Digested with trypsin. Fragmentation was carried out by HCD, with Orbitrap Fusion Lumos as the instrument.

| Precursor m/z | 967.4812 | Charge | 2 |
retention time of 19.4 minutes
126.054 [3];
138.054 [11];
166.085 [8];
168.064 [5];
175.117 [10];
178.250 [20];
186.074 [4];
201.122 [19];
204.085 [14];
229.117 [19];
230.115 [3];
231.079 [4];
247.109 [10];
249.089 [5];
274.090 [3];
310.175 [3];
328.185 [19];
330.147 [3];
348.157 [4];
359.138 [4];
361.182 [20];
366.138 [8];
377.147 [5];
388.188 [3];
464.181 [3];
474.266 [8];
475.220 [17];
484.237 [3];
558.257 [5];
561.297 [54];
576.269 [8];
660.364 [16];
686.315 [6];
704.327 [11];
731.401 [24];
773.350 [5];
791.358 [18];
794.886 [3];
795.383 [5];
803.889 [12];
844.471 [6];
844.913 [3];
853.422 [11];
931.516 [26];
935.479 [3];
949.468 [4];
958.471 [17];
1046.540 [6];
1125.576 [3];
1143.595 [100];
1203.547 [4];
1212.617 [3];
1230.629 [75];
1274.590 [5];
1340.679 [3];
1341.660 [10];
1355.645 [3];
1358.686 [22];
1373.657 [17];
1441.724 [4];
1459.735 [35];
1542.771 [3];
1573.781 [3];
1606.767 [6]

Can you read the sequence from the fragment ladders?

Precursor at m/z 967.4812 and 2+, hence neutral mass 1932.948 Da.

Stepping through the y ions from the C-terminus, beginning from water plus a proton (19.018):
y1 175.117: +156.099 = R
y 361.182: +186.065 = a mass that would fit W, or A + D, or E + G
y 474.266: +113.084 = L/I
y 561.297: +87.031 = S
y 660.364: +99.067 = V
y 731.401: +71.037 = A
y 931.516: +200.115 = a mass that would fit L/I + S, or T + V
y 1046.540: +115.024 = D
y 1143.595: +97.055 = P
y 1230.629: +87.034 = S
y 1358.686: +128.057 = Q
y 1459.735: +101.049 = T
y 1606.767: +147.032 = M(+15.99)
Difference between MH+ and the last y ion: 327.19 = a gap that this step does not resolve

Starting from a proton (1.007), the b series reads from the N-terminus:
b2 229.117: +228.110 = a mass that would fit D + L/I, or E + V, or M + P
b3 328.185: +99.068 = V
b4 475.220: +147.035 = M(+15.99)
b5 576.269: +101.049 = T
b6 704.327: +128.058 = Q
b7 791.358: +87.031 = S
b 1203.547: +412.189 = a gap that this step does not resolve
b 1274.590: +71.043 = A
b 1373.657: +99.067 = V
b 1573.781: +200.124 = a mass that would fit L/I + S, or T + V
Difference between MH+ less water and the last b ion: 342.16 = a mass that would fit R + W

What the steps support is (228.110 Da)VM[+15.9949]TQSPD(200.115 Da)AVSL(186.065 Da)R; they leave the rest open. L stands for leucine or isoleucine, which have the same mass.

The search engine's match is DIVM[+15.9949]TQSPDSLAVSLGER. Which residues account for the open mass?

DI weighs 228.111, for the gap of 228.110.
SL weighs 200.116, for the gap of 200.115.
GE weighs 186.064, for the gap of 186.065.
Total: 1932.946 Da calculated, 1932.948 Da from the precursor.

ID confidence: very high
Explained peaks: 175.117 is y_1, 201.122 is a_2, 229.117 is b_2, 231.079 is M[+15.9949]T-H2O internal, 247.109 is VM[+15.9949] internal, 249.089 is M[+15.9949]T internal, 310.175 is b_3-H2O, 328.185 is b_3, 330.147 is VM[+15.9949]T-H2O internal, 348.157 is VM[+15.9949]T internal, 359.138 is M[+15.9949]TQ-H2O internal, 361.182 is y_3, 377.147 is M[+15.9949]TQ internal, 464.181 is M[+15.9949]TQS internal, 474.266 is y_4, 475.220 is b_4, 484.237 is PDSLA internal, 558.257 is b_5-H2O, 561.297 is y_5, 576.269 is b_5, 660.364 is y_6, 686.315 is b_6-H2O, 704.327 is b_6, 731.401 is y_7, 773.350 is b_7-H2O, 791.358 is b_7, 794.886 is y_15-H2O 2+, 795.383 is y_15-H2O 2+ M+1, 803.889 is y_15 2+, 844.913 is y_16-NH3 2+, 853.422 is y_16 2+, 931.516 is y_9, 935.479 is precursor-CH4SO 2+, 958.471 is precursor-H2O 2+, 1046.540 is y_10, 1125.576 is y_11-H2O, 1143.595 is y_11, 1203.547 is b_11, 1212.617 is y_12-H2O, 1230.629 is y_12, 1274.590 is b_12, 1340.679 is y_13-H2O, 1341.660 is y_13-NH3, 1355.645 is b_13-H2O, 1358.686 is y_13, 1373.657 is b_13, 1441.724 is y_14-H2O, 1459.735 is y_14, 1542.771 is y_15-CH4SO, 1573.781 is b_15, 1606.767 is y_15